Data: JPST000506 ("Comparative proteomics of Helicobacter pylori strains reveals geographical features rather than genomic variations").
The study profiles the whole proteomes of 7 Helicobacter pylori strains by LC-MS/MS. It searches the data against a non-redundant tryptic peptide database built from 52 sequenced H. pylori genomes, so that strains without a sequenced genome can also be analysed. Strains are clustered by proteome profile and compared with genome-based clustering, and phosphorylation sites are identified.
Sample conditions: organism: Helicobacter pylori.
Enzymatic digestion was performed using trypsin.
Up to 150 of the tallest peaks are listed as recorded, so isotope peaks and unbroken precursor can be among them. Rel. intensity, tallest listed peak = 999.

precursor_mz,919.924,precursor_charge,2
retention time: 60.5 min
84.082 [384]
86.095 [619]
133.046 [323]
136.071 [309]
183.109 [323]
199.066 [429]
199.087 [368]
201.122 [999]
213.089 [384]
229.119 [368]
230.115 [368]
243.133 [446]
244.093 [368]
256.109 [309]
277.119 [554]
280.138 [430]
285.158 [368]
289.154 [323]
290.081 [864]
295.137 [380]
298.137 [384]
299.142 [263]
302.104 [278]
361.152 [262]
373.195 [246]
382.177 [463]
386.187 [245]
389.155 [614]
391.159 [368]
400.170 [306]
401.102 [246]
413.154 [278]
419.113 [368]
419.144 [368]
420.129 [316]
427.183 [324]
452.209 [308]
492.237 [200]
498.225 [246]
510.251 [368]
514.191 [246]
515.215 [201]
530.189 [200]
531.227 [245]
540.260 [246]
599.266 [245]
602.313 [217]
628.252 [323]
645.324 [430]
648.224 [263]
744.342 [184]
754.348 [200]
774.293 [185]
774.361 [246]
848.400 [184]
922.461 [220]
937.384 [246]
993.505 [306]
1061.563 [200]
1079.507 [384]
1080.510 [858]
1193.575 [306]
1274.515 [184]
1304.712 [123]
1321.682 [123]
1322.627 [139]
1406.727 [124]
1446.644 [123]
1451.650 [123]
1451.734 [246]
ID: DLC(+57.02)EEISAFENLENR
Reliability: high
PTMs: carbamidomethylation on C3 | Chemical formula: C76H119N21O30S | Protein match: Adenylosuccinate synthetase (purA, A0AAE7TS92) | Residues: 77-91 | Protein's organism: Helicobacter pylori | Residues whose order the peaks leave open: D1-L2, E5-I6, S7-F9, N11-E13, N14-R15
Ions assigned:
  86.095 immonium L/I
  133.046 immonium C(cam)
  201.122 a2+
  229.119 b2+
  289.154 y2+
  361.152 a3+
  389.155 b3+
  391.159 internal FEN
  452.209 y7-H2O++
  540.260 y9++
  645.324 y5+
  774.361 y6+
  1079.507 y9+
  1321.682 y11+